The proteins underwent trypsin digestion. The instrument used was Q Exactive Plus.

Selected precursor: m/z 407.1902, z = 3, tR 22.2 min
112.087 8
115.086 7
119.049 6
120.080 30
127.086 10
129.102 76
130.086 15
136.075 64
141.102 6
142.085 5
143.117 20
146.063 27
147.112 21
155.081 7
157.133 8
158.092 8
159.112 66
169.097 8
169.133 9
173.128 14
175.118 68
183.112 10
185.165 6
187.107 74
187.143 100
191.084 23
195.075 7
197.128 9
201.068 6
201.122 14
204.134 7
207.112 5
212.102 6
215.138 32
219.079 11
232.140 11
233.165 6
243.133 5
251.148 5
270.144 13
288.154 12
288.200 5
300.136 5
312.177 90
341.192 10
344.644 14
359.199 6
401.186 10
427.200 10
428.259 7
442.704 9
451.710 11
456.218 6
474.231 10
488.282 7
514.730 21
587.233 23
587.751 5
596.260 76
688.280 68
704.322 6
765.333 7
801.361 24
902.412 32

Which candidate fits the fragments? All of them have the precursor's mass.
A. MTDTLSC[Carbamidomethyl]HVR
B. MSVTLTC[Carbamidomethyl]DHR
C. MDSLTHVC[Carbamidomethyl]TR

B; MSVTLTC[Carbamidomethyl]DHR.

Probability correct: 99%
What each peak is: 175.12 is y1, 312.18 is y2, 427.20 is y3, 587.23 is y4, 688.28 is y5, 344.64 is y5^2, 801.36 is y6, 401.19 is y6^2, 902.41 is y7, 451.71 is y7^2, 219.08 is b2, 158.09 is y1-NH3, 442.70 is y7-H2O^2, 201.07 is b2-H2O, 300.14 is b3-H2O, 191.08 is a2, 270.14 is int(SVT-H2O), 288.15 is int(SVT), 112.09 is imm. R-NH3